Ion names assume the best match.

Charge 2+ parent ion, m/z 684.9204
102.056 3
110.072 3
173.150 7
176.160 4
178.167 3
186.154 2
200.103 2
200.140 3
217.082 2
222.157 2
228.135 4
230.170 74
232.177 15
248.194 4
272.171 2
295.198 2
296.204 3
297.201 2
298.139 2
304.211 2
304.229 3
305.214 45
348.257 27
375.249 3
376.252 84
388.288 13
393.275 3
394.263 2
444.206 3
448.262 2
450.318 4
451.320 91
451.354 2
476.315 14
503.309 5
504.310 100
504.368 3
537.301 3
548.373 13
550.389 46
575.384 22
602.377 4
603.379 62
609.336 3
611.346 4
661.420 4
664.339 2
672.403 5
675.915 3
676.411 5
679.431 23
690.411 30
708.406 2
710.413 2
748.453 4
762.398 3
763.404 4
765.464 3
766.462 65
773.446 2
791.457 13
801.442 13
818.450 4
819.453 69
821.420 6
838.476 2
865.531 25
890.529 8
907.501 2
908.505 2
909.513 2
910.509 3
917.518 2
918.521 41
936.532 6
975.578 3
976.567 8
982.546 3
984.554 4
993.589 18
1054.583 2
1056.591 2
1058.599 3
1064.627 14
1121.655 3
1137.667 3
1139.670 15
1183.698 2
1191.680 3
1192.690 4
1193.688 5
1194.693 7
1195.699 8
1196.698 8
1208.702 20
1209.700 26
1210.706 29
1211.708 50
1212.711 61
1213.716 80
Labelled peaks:
ion	m/z
y1+	451.32
y2+	550.39
y3+	679.43
y4+	766.46
y5+	865.53
y6+	993.59
b1+	376.25
b2+	504.31
b3+	603.38
b4+	690.41
b5+	819.45
b6+	918.52
y3-H2O+	661.42
y4-H2O+	748.45
y6-H2O+	975.58
y6-NH3+	976.57
b4-H2O+	672.40
b5-H2O+	801.44
a1+	348.26
a2+	476.32
a3+	575.38
a5+	791.46
a6+	890.53
precursor-H2O++	675.92
precursor-NH3++	676.41
int QV-CO	200.14
int SE	217.08
int QV	228.14
int QVSE	444.21
immonium E	102.06
cleaved tag	305.21
Candidate: [TMTpro]-AQVSEVK[TMTpro] (99%)
Calculated mass: 1367.8270 Da
Error: -0.5 ppm
Explained intensity: 58%
Cleavages seen: 6 of 6
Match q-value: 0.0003
Measured neutral mass: 1367.826 Da

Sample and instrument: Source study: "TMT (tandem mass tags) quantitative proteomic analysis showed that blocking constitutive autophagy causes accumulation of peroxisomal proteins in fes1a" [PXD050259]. The sample was taken from Arabidopsis thaliana. Recorded for this sample: material: seedlings; medium: MS solid medium. Digestion enzyme: trypsin. Tandem mass spectra were obtained on Q Exactive HF by means of HCD fragmentation.